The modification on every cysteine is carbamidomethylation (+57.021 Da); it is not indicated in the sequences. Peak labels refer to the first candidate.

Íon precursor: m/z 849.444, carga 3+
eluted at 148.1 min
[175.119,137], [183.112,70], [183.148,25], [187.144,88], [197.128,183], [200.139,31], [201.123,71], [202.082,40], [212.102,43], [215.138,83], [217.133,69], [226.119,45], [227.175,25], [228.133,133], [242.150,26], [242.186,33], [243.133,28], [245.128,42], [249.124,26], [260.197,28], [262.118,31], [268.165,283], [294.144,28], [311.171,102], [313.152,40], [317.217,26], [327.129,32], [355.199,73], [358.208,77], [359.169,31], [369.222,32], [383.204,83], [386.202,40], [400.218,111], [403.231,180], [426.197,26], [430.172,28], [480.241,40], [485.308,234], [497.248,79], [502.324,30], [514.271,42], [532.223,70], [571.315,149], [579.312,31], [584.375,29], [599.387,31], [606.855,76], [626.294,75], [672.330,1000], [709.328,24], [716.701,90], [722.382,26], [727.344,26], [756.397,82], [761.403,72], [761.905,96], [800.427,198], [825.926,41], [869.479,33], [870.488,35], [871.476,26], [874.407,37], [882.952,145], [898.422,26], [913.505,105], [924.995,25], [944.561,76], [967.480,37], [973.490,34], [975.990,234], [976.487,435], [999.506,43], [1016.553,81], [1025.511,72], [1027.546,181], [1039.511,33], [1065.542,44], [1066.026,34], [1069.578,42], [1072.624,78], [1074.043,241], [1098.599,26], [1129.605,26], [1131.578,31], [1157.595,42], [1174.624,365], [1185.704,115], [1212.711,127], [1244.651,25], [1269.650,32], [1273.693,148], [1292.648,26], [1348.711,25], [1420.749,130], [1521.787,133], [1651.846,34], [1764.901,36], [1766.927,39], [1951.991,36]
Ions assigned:
* 175.119 = y1
* 403.231 = y3
* 672.330 = y6
* 800.427 = y7
* 913.505 = y8
* 1027.546 = y9
* 514.271 = y9^2+
* 1174.624 = y10
* 1273.693 = y11
* 1420.749 = y12
* 1521.787 = y13
* 761.403 = y13^2+
* 825.926 = y14^2+
* 1764.901 = y15
* 882.952 = y15^2+
* 975.990 = y16^2+
* 1074.043 = y18^2+
* 400.218 = b4
* 1025.511 = b9
* 386.202 = y3-NH3
* 1157.595 = y10-NH3
* 967.480 = y16-NH3^2+
* 1065.542 = y18-NH3^2+
* 268.165 = b3-H2O
* 480.241 = b5-NH3
* 579.312 = b6-NH3
* 187.144 = internal-TL-CO
* 197.128 = internal-PV
* 200.139 = internal-LN-CO
* 212.102 = internal-NP
* 215.138 = internal-TL
* 228.133 = internal-LN
* 242.186 = internal-LK
* 249.124 = internal-TF
* 262.118 = internal-FN
* 311.171 = internal-NPV
* 430.172 = internal-WNE
* 497.248 = internal-NPVW
* 626.294 = internal-PVWNE
* 727.344 = internal-PVWNET
* 761.905 = y13^2+ isotope
* 976.487 = y16^2+ isotope
Candidate: ATLNPVWNETFVFNLKPGDVER (prob. 90%)
Modified residues: none
Formula: C117H176N30O34
Theoretical neutral mass: 2545.2965 Da
Matched intensity: 66%
Bond coverage: 14 of 21
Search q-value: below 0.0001
Organism: Mus musculus
Precursor neutral mass: 2545.310 Da

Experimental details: The sample material stems from Mus musculus. Experimental condition: material: whole brain; genotype: wild type (Grb2 fl/fl control). Digestion enzyme: trypsin. The instrument in this experiment was Q Exactive Plus; ions were fragmented by HCD.